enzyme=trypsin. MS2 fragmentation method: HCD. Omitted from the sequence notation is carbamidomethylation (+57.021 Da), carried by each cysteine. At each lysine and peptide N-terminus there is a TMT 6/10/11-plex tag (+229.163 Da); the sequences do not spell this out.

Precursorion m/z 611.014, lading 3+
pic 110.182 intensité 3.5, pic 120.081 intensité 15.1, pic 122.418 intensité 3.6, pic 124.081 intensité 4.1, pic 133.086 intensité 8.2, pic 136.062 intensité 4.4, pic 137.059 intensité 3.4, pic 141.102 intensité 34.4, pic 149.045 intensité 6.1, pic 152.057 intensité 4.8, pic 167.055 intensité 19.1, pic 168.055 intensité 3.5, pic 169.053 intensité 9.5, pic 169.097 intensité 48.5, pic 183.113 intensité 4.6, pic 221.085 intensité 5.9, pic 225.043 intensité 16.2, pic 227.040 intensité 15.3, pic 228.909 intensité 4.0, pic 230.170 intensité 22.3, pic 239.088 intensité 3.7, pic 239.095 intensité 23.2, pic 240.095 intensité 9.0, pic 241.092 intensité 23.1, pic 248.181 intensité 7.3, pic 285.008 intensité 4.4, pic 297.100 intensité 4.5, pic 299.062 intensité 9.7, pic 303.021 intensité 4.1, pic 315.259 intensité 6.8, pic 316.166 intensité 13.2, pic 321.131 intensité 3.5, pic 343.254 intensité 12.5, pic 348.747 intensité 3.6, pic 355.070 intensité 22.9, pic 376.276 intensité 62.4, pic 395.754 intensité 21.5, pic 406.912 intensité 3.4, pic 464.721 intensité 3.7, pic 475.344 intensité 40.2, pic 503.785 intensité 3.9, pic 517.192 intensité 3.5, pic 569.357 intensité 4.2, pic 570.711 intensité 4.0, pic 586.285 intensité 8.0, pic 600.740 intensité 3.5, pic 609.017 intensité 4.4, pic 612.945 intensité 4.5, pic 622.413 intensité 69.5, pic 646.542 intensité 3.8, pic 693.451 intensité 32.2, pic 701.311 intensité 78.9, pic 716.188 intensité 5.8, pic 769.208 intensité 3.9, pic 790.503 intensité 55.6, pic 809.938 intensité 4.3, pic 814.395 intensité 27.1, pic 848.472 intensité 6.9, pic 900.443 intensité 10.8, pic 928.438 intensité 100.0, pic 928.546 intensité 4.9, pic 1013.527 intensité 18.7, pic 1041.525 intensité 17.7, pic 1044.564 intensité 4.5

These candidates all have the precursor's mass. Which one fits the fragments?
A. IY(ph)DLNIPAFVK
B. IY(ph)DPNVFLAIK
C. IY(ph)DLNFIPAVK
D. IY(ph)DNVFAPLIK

A
In terms of matched b and y ions, the counts are 12 for A, 4 for B, 7 for C and 4 for D.

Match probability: 99%
Fragment ions: imm. F = 120.081; int PA-CO = 141.102; int PA = 169.097; whole tag = 230.170; a1 = 315.259; int PAF = 316.166; b1 = 343.254; y1 = 376.276; y5++ = 395.754; y2 = 475.344; b2 = 586.285; y3 = 622.413; y4 = 693.451; b3 = 701.311; y5 = 790.503; b4 = 814.395; a5 = 900.443; b5 = 928.438; a6 = 1013.527; b6 = 1041.525